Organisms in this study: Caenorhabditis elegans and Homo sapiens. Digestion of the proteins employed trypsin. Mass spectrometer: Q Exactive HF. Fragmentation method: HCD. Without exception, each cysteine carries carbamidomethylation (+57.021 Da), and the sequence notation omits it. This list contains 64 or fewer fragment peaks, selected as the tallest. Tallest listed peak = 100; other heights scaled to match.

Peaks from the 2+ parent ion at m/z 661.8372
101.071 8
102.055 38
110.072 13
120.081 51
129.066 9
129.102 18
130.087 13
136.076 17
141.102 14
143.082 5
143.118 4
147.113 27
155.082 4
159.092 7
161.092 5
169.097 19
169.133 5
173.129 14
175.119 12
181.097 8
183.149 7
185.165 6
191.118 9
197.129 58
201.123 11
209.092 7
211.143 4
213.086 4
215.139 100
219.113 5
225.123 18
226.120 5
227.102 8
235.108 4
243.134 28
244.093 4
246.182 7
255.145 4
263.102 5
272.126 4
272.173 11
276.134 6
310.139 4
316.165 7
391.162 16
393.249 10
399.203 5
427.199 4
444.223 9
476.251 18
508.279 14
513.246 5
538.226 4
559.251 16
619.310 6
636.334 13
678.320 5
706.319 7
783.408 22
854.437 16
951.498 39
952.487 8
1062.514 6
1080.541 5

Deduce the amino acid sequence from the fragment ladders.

The 2+ precursor ion, m/z 661.8372, has neutral mass 1321.660 Da.

y ions: C-terminus first, starting mass water plus a proton (19.018):
y1 147.113: +128.095 = K
y2 246.182: +99.069 = V
y3 393.249: +147.067 = F
y4 508.279: +115.030 = D
y5 636.334: +128.055 = Q
y6 783.408: +147.074 = F
y7 854.437: +71.029 = A
y8 951.498: +97.061 = P
y9 1080.541: +129.043 = E
Whole peptide (MH+) minus the last y ion: 242.13 = possibly E + L/I, or K + N (order not shown)

Partial sequence: <242.13>EPAFQDFVK.

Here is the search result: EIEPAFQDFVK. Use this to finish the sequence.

242.13 Da is EI, whose residues add up to 242.127.
Total: 1321.655 Da calculated, 1321.660 Da from the precursor.

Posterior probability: 0.99
Explained peaks: 215.139 = a_2, 120.081 = Imm-F, 951.498 = y_8, 102.055 = a_1, 243.134 = b_2, 147.113 = y_1, 783.408 = y_6, 169.097 = internal PA, 225.123 = b_2-H2O, 129.102 = y_1-H2O, 476.251 = y_8^2, 559.251 = internal PAFQD, 854.437 = y_7, 391.162 = internal FQD, 141.102 = internal PA-CO, 508.279 = y_4, 636.334 = y_5, 130.087 = y_1-NH3, 393.249 = y_3, 444.223 = internal PAFQ, 191.118 = internal AF-CO, 101.071 = Imm-Q, 227.102 = internal EP, 316.165 = internal PAF, 246.182 = y_2, 706.319 = internal PAFQDF, 209.092 = internal EP-H2O, 619.310 = y_5-NH3, 1062.514 = y_9-H2O, 276.134 = internal FQ, 219.113 = internal AF, 1080.541 = y_9, 263.102 = internal DF, 244.093 = internal QD, 235.108 = internal DF-CO